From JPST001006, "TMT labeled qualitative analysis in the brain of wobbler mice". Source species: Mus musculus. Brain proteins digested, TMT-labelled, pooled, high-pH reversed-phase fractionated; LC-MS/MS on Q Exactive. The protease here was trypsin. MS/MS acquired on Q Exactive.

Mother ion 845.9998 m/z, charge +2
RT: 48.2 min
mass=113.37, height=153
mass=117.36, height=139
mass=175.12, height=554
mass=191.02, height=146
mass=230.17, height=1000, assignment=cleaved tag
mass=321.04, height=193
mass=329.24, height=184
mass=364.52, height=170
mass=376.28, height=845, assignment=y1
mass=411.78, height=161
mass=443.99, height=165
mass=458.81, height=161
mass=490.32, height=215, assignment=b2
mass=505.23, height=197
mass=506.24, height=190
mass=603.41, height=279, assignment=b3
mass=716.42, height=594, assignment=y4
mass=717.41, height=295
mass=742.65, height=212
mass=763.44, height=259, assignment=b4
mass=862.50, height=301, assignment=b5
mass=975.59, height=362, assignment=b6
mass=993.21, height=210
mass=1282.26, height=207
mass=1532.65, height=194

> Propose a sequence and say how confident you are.
[+229.1629]-LFLC[+57.0215]VLPQDK[+229.1629]
Confidence: near certain, 99%

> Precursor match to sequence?
Taking 846.0019 as the calculated m/z, the error equals -2.5 ppm.

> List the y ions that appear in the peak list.
y1 and y4.